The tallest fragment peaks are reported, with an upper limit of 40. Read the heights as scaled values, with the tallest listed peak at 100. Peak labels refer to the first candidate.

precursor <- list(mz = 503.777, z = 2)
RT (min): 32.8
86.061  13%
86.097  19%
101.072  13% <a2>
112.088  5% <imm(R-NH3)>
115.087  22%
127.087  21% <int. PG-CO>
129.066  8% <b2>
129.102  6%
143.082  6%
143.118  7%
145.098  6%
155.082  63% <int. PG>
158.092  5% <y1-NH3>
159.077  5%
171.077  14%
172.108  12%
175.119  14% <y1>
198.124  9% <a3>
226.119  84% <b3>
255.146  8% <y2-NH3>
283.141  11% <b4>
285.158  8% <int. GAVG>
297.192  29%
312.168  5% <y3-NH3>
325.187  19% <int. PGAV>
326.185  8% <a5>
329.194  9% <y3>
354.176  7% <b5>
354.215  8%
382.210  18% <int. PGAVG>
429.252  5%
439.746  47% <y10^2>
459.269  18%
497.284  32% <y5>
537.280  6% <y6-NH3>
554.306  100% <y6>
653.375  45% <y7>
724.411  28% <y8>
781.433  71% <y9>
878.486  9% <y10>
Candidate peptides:
1. GAPGAVGPAGPR, high
Modified residues: none; Elemental formula: C43H71N15O13; Calculated monoisotopic mass: 1005.5356 Da; Explained intensity: 79%; Backbone bonds with an ion: 8 of 11; Precursor neutral mass: 1005.539 Da; Cleavage: one end was not made by the enzyme; Order not shown by the fragments: G1-A2, P8-A9, G10-P11

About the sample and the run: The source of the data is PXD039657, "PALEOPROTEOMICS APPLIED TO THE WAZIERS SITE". Proteolysis: trypsin. Instrument = Q Exactive Plus.